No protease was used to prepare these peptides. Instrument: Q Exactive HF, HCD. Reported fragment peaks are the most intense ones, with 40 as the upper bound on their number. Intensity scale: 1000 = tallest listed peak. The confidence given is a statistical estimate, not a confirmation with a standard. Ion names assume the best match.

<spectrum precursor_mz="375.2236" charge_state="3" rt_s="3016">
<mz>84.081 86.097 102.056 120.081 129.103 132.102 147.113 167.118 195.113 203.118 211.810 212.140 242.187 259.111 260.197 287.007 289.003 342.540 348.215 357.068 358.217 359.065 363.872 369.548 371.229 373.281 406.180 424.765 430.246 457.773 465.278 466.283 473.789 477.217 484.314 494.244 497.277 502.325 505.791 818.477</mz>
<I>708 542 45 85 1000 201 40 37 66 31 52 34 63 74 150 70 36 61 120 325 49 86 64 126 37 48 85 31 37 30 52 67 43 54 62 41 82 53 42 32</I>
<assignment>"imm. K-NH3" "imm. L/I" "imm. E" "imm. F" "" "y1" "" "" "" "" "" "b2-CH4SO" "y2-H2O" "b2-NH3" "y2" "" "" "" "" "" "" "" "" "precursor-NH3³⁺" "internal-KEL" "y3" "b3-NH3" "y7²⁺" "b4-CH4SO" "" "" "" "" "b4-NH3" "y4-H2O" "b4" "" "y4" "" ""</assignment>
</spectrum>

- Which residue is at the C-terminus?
  That is leucine or isoleucine (L/I).

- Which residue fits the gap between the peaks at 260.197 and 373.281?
  Gap 113.084: leucine or isoleucine (L/I), residue mass 113.084.

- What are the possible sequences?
  KM(ox)FAKELKL [firm]

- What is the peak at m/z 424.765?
  The peak at m/z 424.765 is the ion y7²⁺, which here means the last 7 residues (FAKELKL), charge 2+.

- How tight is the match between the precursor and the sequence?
  Error in ppm: +1.7 (calculated m/z 375.2230).

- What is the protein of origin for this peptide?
  U3 small nucleolar ribonucleoprotein protein IMP4 (IMP4, Q96G21), residues 98 to 106.

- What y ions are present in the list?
  y1, y2, y3, y4 and y7.